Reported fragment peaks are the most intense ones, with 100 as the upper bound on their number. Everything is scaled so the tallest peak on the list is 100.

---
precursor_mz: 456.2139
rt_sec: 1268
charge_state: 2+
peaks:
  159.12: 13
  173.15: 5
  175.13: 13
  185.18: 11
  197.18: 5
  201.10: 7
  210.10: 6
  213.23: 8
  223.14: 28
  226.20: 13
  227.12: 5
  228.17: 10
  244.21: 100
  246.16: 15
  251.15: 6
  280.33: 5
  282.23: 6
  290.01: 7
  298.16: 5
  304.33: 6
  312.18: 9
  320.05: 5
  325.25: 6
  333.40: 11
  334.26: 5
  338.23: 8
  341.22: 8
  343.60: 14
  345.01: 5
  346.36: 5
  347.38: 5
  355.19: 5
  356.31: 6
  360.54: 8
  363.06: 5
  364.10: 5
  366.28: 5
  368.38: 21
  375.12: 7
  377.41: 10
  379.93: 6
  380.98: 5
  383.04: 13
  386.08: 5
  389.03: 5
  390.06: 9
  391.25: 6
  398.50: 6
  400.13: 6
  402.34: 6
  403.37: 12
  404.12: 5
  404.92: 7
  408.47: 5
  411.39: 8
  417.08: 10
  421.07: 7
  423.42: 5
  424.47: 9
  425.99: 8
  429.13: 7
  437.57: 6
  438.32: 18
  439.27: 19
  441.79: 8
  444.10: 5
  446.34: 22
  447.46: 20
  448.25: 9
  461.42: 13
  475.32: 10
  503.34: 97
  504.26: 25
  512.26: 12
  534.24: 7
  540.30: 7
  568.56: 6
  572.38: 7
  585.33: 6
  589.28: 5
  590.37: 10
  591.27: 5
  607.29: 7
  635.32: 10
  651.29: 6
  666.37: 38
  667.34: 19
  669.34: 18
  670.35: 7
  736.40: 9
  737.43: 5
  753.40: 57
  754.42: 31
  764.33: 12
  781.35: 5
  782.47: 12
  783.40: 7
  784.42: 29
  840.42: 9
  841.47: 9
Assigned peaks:
ion	m/z
y1 +R	175.13
y4 +AEA	446.34
y5 +G	503.34
y6 +Y	666.37
y7 +S	753.40
y7(2+)	377.41
y8 +S	840.42
b2 +AS	159.12
y7-NH3	736.40
b3-H2O or y2-H2O	228.17
b3 or y2	246.16
y5 iso1	504.26
y6 iso1	667.34
y7 iso1	754.42
Possible peptides:
1. ASSYGAEAR, 99%
Formula: C37H58N12O15
Calculated mass: 910.4145 Da
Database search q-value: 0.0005
Stretches of unproven order: A6-A8

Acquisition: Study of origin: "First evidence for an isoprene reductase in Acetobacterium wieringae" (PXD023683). For digestion, trypsin was used. The mass spectrometer used was Orbitrap Fusion Lumos, with HCD as the fragmentation method. Low-resolution MS/MS; allow 0.5 m/z on fragment masses.